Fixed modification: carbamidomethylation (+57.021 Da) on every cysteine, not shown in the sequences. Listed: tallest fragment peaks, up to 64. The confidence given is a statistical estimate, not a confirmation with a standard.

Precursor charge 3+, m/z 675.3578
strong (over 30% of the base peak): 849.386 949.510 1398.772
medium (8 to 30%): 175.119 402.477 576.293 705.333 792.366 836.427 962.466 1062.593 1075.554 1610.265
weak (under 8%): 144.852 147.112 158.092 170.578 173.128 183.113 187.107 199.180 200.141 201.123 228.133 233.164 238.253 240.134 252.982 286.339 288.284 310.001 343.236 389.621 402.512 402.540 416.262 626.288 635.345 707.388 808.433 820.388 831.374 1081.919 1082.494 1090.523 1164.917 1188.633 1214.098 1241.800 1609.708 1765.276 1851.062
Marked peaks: y1+ +R = 175.119 | y3+ +LQ = 416.262 | y4+ +C = 576.293 | y5+ +E = 705.333 | y6+ +S = 792.366 | y7+ +G = 849.386 | y8+ +L = 962.466 | y9+ +I = 1075.554 | y10+ +I = 1188.633 | y12+ +PI = 1398.772 | b2+ +LN = 228.133 | b6+ = 626.288 | b8+ +PI = 836.427 | b9+ +I = 949.510 | b10+ +I = 1062.593 | y1-NH3+ = 158.092 | y7-H2O+ = 831.374 | a2+ = 200.141 | a8+ = 808.433
Proposed peptide: LNSSSHPIIILGSECLQR (firm, 99%)
Chemical formula: C86H146N26O28S
Precursor mass error: -0.2 ppm
Matched intensity: 70%
Bond coverage: 11 of 17
Source protein: NADH-ubiquinone oxidoreductase 75 kDa subunit, mitochondrial (A0A3Q0KEP5)
Position in protein: 511-528
Protein's organism: Schistosoma mansoni

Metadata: Organism of origin: Schistosoma mansoni. Sample conditions: material: esophageal fragment of adult worm; time: adult, 45 days after mouse infection. Enzyme used for proteolysis: trypsin. MS instrument: Q Exactive HF.